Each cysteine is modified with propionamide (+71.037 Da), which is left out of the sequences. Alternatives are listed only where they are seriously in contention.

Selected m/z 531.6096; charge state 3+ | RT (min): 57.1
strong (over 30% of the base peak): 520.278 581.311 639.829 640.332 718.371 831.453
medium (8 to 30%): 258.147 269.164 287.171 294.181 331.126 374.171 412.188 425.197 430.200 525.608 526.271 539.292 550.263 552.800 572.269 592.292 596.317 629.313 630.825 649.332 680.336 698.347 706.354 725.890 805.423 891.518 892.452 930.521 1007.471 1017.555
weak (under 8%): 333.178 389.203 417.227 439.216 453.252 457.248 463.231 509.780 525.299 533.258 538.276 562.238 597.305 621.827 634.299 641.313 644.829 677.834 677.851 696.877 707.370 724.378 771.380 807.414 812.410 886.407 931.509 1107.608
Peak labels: 294.181 = y2; 581.311 = y5; 718.371 = y6; 831.453 = y7; 930.521 = y8; 1017.555 = y9; 552.800 = y10²⁺; 596.317 = y11²⁺; 639.829 = y12²⁺; 457.248 = y8-NH3²⁺; 630.825 = y12-H2O²⁺; 641.313 = b14-H2O²⁺; 525.608 = prec-H2O³⁺; 258.147 = internal SGI; 425.197 = internal HGMV; 640.332 = y12²⁺ isotope
Sequence: GSGISSSSVLHGMVFK (confidence 99%)
Chemical formula: C69H113N19O22S
Mass error: +2.6 ppm
Intensity explained: 51%
Bonds covered: 9 of 15
Protein: T-complex protein 1 subunit theta (CCT8, P50990)
Protein positions: 209-224
Species: Homo sapiens
Neutral mass: 1591.807 Da
Peptide ends: one end was not made by the enzyme
Stretches of unproven order: G1-I4, G12-V14, F15-K16

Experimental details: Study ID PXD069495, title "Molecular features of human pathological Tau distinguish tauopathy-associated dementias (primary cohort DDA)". The sample under study is from Homo sapiens. Recorded for this sample: material: cerebral cortex; clinical group: chronic traumatic encephalopathy; extract: sarkosyl-insoluble fraction. The enzyme used for digestion was trypsin. Instrument used: timsTOF Pro.